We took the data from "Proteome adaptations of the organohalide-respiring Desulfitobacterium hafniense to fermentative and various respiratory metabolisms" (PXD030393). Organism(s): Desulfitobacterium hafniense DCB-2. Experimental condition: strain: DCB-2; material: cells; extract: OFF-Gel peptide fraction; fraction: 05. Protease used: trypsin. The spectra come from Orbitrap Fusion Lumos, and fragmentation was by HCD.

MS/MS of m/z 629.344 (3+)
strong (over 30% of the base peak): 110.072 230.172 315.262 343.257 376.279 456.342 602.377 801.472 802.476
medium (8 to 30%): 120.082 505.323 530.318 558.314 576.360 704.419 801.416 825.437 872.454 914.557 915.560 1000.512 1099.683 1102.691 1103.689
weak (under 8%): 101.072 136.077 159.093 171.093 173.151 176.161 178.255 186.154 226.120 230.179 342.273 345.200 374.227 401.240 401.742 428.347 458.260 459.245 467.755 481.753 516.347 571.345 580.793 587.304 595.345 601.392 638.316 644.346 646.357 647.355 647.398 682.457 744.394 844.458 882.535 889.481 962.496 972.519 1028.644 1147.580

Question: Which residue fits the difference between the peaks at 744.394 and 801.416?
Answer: The spacing of 57.022 matches glycine (G), whose residue mass is 57.021.

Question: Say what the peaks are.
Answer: 376.28 is y1 +K[+229.1629] | 505.32 is y2 +E | 602.38 is y3 +P | 345.20 is b1 +[+229.1629]-D | 459.25 is b2 +N | 558.31 is b3 +V | 744.39 is b4 +W | 801.42 is b5 +G | 872.45 is b6 +A | 1000.51 is b7 +Q | 1147.58 is b8 +F | 530.32 is a3 | 844.46 is a6 | 972.52 is a7 | 101.07 is imm. Q | 110.07 is imm. H | 120.08 is imm. F | 159.09 is imm. W | 230.17 is tag ion

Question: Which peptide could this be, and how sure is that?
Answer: [+229.1629]-DNVWGAQFHPEK[+229.1629], very strong
Probable second peptide in the scan: [+229.1629]-IIPGAAEK[+229.1629] (2+, m/z 628.91): 456.34 is b2 | 576.36 is y3 | 647.40 is y4 | 704.42 is y5 | 801.47 is y6 | 914.56 is y7